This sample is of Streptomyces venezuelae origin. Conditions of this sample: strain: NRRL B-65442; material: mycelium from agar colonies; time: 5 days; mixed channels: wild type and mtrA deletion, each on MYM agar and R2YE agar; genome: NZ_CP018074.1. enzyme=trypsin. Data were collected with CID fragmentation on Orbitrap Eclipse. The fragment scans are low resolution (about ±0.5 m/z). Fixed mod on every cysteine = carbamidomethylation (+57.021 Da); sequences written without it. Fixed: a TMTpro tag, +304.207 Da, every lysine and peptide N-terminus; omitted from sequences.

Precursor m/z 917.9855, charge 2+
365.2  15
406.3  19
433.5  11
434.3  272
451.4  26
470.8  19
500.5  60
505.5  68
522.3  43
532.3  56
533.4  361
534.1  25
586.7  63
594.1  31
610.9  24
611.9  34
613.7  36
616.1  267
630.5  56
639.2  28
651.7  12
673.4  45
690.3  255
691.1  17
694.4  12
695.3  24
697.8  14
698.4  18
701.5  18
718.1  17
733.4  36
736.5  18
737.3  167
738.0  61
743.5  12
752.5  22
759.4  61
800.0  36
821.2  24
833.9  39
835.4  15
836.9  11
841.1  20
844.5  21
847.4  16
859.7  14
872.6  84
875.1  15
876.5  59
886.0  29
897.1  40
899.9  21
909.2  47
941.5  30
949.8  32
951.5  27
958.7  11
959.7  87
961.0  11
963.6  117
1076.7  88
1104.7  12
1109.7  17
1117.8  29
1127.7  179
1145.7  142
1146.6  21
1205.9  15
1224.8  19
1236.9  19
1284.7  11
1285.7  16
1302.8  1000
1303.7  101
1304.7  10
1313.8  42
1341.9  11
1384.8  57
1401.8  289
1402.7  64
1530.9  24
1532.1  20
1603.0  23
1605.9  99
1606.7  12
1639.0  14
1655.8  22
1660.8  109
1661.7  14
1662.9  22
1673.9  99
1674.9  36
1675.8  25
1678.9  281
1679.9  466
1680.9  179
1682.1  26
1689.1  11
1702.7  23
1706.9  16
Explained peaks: b1 (434.3) | y3 (451.4) | a2 (505.5) | y4 (522.3) | b2 (533.4) | b3 (630.5) | y6-17 (673.4) | y6 (690.3) | b4 (759.4) | b5 (872.6) | y7 (876.5) | p-18^2 (909.2) | b6-18 (941.5) | b6 (959.7) | y8 (963.6) | y9 (1076.7) | a7 (1117.8) | b7-18 (1127.7) | b7 (1145.7) | b7 iso1 (1146.6) | y11 (1302.8) | y11 iso1 (1303.7) | b9 (1313.8) | y12 (1401.8) | y12 iso1 (1402.7) | b12 (1660.8) | b12 iso1 (1661.7)
Proposed peptide: EVPELSWPAAFER
ID confidence: 0.99
Modifications: only the fixed ones | Elemental formula: C79[13C]7H128N18[15N]2O24 | Theoretical neutral mass: 1833.9586 Da | Precursor mass error: -1.2 ppm | Explained intensity: 54% | Cleavages seen: 10 of 12 | From protein: Non-ribosomal peptide synthetase (DEJ46_35310, A0A5P2B0C8)